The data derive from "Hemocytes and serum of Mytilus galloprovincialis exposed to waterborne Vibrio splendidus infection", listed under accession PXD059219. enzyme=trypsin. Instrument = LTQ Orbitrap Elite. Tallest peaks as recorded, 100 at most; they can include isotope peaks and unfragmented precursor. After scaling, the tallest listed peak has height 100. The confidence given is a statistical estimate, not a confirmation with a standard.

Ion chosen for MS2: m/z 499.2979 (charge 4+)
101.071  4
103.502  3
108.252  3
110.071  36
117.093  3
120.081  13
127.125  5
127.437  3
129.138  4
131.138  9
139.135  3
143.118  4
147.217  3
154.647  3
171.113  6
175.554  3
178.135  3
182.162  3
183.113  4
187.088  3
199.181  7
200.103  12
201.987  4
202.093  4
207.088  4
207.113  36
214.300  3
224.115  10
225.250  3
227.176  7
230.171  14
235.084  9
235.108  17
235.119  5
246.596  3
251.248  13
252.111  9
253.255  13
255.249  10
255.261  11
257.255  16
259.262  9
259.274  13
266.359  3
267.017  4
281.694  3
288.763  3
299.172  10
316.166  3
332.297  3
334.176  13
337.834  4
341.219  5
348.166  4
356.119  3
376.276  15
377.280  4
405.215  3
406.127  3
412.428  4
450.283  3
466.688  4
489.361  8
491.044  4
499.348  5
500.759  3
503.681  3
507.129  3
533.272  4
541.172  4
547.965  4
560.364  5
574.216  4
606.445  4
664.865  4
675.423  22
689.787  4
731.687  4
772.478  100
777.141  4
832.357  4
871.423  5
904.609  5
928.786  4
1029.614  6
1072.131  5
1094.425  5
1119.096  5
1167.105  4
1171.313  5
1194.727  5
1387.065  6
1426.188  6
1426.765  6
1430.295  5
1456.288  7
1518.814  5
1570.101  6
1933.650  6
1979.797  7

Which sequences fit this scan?
SFVAQVIILNHPGEIK(+229.16)
Chance of being right: 0.99
Not ruled out: none

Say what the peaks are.
ion	m/z
y5	772.48
immonium H	110.07
a2	207.11
y4	675.42
b2	235.11
y1	376.28
intact tag	230.17
b3	334.18
immonium F	120.08
internal VAQ	299.17
tag reporter	131.14
y2	489.36
internal QVI	341.22
tag reporter	127.13
tag reporter	129.14
b5	533.27
immonium Q	101.07
y1 iso1	377.28
b3-H2O	316.17
b4	405.22